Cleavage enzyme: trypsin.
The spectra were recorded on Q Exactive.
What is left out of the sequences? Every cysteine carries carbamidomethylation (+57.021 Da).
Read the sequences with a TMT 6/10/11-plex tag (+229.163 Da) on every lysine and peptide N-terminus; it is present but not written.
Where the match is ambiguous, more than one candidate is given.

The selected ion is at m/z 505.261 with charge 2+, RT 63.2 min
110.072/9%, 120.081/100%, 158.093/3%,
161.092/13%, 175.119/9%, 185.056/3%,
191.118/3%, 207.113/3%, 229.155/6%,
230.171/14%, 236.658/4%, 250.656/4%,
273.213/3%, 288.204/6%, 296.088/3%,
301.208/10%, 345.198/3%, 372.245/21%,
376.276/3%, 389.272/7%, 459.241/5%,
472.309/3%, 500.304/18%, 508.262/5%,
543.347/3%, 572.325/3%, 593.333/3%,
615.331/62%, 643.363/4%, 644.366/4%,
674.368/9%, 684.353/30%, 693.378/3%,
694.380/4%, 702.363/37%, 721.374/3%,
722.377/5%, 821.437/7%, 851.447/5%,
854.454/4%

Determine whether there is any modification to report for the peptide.
Modifications to report: none.

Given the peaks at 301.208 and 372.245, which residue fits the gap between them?
gap=71.037; residue=alanine (A); residue mass=71.037

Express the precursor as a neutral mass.
Computed: 1008.507 Da. Method: (m/z − 1.00728) × 2.

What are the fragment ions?
y2 161.092 | b1 301.208 | b2 372.245 | b3 500.304 | b4 615.331 | b5 702.363 | b5-H2O 684.353 | a1 273.213 | a3 472.309 | a5 674.368 | imm. F 120.081 | intact tag 230.171

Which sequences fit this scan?
AAQDSFAA
P(correct): 0.99